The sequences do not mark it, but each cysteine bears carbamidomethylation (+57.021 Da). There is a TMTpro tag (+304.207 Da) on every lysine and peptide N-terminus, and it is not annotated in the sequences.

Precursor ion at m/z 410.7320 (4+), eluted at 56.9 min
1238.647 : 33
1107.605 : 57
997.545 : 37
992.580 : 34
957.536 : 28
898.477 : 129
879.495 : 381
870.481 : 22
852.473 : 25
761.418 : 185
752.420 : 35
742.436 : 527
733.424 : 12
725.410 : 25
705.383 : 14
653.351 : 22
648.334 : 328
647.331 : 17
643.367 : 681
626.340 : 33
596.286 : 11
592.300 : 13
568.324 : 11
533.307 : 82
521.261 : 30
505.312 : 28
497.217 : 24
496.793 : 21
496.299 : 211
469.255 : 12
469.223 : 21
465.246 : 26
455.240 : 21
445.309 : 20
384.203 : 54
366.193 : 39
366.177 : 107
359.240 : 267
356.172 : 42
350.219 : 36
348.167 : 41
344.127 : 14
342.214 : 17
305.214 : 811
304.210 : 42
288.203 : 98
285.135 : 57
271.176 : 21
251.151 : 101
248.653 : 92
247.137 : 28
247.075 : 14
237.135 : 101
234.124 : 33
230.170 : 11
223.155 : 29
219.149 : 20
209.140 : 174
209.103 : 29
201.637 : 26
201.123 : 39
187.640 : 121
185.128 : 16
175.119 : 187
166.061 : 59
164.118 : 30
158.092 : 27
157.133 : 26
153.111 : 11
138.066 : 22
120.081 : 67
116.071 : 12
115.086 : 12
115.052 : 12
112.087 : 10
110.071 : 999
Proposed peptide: PMDLHVFHALR
Certainty: 0.99
Modifications: only the fixed ones; Theoretical neutral mass: 1638.8989 Da; Share of listed intensity explained: 89%; Backbone bonds with an ion: 10 of 10; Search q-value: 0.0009; Source protein: Prolow-density lipoprotein receptor-related protein 1 (Lrp1, G3V928); Organism: Rattus norvegicus
Annotation: y(1) at 175.119, y(2) at 288.203, y(3) at 359.240, y(4) at 496.299, y(4) 2+ at 248.653, y(5) at 643.367, y(6) at 742.436, y(7) at 879.495, y(8) at 992.580, y(8) 2+ at 496.793, y(9) at 1107.605, y(10) at 1238.647, b(2) at 533.307, b(3) at 648.334, b(4) at 761.418, b(5) at 898.477, b(6) at 997.545, y(1)-NH3 at 158.092, y(2)-NH3 at 271.176, y(3)-NH3 at 342.214, y(5)-NH3 at 626.340, y(6)-NH3 at 725.410, a(2) at 505.312, a(4) at 733.424, a(5) at 870.481, AL-CO internal at 157.133, AL internal at 185.128, HA internal at 209.103, HV-CO internal at 209.140, LH-CO internal at 223.155, HV internal at 237.135, MD internal at 247.075, LH internal at 251.151, FH internal at 285.135, LHV internal at 350.219, FHA internal at 356.172, DLH internal at 366.177, HVF internal at 384.203, VFHA internal at 455.240, DLHV internal at 465.246, FHAL internal at 469.255, MDLH internal at 497.217, HVFH internal at 521.261, H immonium at 110.071, R-NH3 immonium at 112.087, F immonium at 120.081, tag ion at 305.214

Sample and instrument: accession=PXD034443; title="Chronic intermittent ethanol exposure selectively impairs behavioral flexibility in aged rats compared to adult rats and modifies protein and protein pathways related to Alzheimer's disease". The sample was prepared from Rattus norvegicus. The sample: material: hippocampus; time: aged (70 weeks old at start); tmt mix: ethanol gavage and water gavage rats; fraction: 14. Digest: trypsin. The instrument in this experiment was Q Exactive HF.